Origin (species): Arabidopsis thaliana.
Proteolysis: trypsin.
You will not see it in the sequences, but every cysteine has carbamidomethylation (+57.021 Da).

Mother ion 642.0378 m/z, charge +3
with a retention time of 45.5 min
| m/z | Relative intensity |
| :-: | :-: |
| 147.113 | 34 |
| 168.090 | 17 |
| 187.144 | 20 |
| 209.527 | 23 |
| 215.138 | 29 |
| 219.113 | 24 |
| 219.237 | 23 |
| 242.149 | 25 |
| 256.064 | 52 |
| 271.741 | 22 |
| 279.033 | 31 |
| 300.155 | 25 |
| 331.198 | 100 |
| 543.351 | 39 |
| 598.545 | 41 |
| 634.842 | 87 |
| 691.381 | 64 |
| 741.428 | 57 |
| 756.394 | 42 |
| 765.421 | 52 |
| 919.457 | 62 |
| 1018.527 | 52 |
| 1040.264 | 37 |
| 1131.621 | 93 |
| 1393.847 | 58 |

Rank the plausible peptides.
VALRNDSYVLHLVLPSK
Match confidence: secure

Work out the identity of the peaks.
m/z 147.113: y1
m/z 331.198: y3
m/z 543.351: y5
m/z 756.394: b7
m/z 919.457: b8
m/z 1018.527: b9
m/z 1131.621: b10
m/z 634.842: b11++
m/z 691.381: b12++

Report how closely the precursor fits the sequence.
m/z (calc) = 642.0387; error = -1.4 ppm.